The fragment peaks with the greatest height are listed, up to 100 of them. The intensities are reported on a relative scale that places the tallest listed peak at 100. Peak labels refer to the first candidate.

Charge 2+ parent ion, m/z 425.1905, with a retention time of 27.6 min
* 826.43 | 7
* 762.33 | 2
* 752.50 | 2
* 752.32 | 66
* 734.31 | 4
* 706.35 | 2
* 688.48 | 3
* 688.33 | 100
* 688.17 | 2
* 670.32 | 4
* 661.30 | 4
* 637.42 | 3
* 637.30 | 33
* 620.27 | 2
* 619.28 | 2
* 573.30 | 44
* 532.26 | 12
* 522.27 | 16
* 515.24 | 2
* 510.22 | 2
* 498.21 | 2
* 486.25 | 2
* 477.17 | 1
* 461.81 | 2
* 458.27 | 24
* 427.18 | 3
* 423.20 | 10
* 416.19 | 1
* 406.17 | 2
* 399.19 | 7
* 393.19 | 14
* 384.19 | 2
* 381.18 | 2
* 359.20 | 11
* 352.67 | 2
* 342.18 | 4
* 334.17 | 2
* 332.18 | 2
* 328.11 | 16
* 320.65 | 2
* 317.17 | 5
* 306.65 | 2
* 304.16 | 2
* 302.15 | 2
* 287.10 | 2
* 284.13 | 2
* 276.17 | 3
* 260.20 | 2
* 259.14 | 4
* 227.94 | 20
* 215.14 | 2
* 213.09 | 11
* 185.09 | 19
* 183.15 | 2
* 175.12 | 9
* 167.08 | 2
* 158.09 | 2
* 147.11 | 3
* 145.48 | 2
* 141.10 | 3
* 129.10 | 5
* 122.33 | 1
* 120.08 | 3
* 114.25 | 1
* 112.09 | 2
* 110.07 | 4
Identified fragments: 175.12 y1, 276.17 y2, 423.20 y3, 522.27 y4, 637.30 y5, 752.32 y6, 213.09 b2, 328.11 b3, 427.18 b4, 158.09 y1-NH3, 259.14 y2-NH3, 359.20 y3-CH4SO, 406.17 y3-NH3, 458.27 y4-CH4SO, 573.30 y5-CH4SO, 620.27 y5-NH3, 688.33 y6-CH4SO, 734.31 y6-H2O, 510.22 b5-CH4SO, 185.09 a2, 399.19 a4, 393.19 parent-CH4SO 2+, 416.19 parent-H2O 2+, 112.09 Imm-R-NH3
Match: PDDVM(+15.99)TR (prob. 90%)
Modifications: oxidation on M5 | Elemental formula: C33H56N10O14S | Calculated mass: 848.3698 Da | Explained intensity: 75% | Bonds covered: 6 of 6 | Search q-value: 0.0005 | Measured neutral mass: 848.366 Da | Cleavage: one end was not made by the enzyme | Residues whose order the peaks leave open: none

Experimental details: The study's record names Mus musculus and Heterocephalus glaber. Tissue homogenized in RIPA, SDS-PAGE, gel bands (22-65 kDa) excised, reduced, alkylated, trypsin digested, StageTip cleanup; nanoLC C18 on Orbitrap Exploris 480 with FAIMS (-40/-60 V), DDA top 12. Sample details: extract: in-gel tryptic digest. Proteolytic enzyme: trypsin. Spectra were acquired by HCD fragmentation; the instrument was Orbitrap Exploris 480.